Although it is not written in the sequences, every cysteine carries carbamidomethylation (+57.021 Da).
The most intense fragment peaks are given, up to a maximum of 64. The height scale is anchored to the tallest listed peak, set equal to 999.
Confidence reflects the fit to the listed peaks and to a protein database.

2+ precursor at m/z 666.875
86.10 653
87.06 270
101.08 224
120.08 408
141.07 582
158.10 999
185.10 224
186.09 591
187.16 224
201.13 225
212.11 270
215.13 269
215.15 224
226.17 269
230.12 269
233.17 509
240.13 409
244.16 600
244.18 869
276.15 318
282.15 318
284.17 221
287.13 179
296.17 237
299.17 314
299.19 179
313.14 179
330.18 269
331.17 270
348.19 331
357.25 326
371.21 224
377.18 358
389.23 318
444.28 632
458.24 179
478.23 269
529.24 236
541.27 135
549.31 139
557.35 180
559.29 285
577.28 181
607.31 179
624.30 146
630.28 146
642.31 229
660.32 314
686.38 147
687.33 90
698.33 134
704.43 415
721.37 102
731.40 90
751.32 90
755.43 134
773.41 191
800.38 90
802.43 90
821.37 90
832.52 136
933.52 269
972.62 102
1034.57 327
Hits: {"NALTTQFISLPK": "confident, 99%"}
PTMs: none
Formula: C61H101N15O18
Share of listed intensity explained: 30%
Bond coverage: 9 of 11
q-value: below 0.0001
Source protein: tRNA pseudouridine synthase D (truD, P55985)
Protein positions: 83-94
Residues whose order the peaks leave open: N1-A2, P11-K12
Peak identities:
86.10 653 ?
87.06 270 ?
101.08 224 ?
120.08 408 ?
141.07 582 ?
158.10 999 ?
185.10 224 ?
186.09 591 b2
187.16 224 ?
201.13 225 ?
212.11 270 ?
215.13 269 ?
215.15 224 ?
226.17 269 ?
230.12 269 ?
233.17 509 ?
240.13 409 ?
244.16 600 y2
244.18 869 ?
276.15 318 ?
282.15 318 b3-NH3
284.17 221 ?
287.13 179 ?
296.17 237 ?
299.17 314 b3
299.19 179 ?
313.14 179 ?
330.18 269 internal FIS-H2O
331.17 270 ?
348.19 331 internal FIS
357.25 326 y3
371.21 224 ?
377.18 358 internal TQF
389.23 318 ?
444.28 632 y4
458.24 179 ?
478.23 269 internal TTQF
529.24 236 ?
541.27 135 ?
549.31 139 ?
557.35 180 y5
559.29 285 ?
577.28 181 ?
607.31 179 ?
624.30 146 ?
630.28 146 ?
642.31 229 ?
660.32 314 ?
686.38 147 ?
687.33 90 ?
698.33 134 ?
704.43 415 y6
721.37 102 ?
731.40 90 ?
751.32 90 ?
755.43 134 ?
773.41 191 ?
800.38 90 ?
802.43 90 ?
821.37 90 ?
832.52 136 y7
933.52 269 y8
972.62 102 ?
1034.57 327 y9

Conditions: Sample conditions: organism: Helicobacter pylori. Peptides were produced with trypsin as the protease.